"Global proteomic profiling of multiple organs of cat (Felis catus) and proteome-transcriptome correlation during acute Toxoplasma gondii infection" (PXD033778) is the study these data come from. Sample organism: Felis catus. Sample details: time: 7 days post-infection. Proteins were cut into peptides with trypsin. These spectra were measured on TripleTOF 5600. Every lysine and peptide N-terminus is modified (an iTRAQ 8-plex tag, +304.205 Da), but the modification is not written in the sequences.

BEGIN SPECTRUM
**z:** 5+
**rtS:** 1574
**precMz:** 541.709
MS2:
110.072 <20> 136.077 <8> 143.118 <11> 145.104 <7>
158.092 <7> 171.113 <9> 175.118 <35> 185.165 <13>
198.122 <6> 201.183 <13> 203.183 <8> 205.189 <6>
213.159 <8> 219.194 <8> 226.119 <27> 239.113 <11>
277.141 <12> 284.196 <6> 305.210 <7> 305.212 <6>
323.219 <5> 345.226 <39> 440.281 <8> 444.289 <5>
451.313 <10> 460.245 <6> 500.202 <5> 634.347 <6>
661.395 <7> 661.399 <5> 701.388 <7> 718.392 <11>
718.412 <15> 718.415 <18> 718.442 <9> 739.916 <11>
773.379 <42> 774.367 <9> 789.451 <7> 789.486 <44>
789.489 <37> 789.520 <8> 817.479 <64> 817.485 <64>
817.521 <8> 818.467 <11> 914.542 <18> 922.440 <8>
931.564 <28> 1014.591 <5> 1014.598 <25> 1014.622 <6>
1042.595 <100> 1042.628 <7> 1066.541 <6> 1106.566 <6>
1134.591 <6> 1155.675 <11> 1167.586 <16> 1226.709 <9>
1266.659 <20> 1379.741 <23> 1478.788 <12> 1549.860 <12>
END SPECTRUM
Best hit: RAEGVPQIAVLVTHRPSEDAVR, 99%
PTMs: only the fixed ones
Chemical formula: C110[13C]7H198N37[15N]O35
Calculated monoisotopic mass: 2703.5087 Da
Cleavages seen: 15 of 21
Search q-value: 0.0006
Species: Felis catus
Precursor neutral mass: 2703.509 Da
Residues whose order the peaks leave open: R1-E3, H14-R15, P16-E18, A20-V21
Ions assigned:
ion	m/z
y1 +R	175.118
y3 +AV	345.226
y4 +D	460.245
y7 +PSE	773.379
y9 +HR	1066.541
y10 +T	1167.586
y11 +V	1266.659
y12 +L	1379.741
y13 +V	1478.788
y13²⁺	739.916
y14 +A	1549.860
b3 +RAE	661.395
b4 +G	718.415
b5 +V	817.485
b6 +P	914.542
b7 +Q	1042.595
b8 +I	1155.675
b9 +A	1226.709
y1-NH3	158.092
b4-NH3	701.388
a5	789.489
a7	1014.598
int. AV-CO	143.118
int. AV	171.113
int. VL-CO	185.165
int. PQ-CO	198.122
int. VL	213.159
int. PQ	226.119
int. TH	239.113
int. IAV	284.196
int. PSEDA	500.202
imm. H	110.072
tag ion	305.212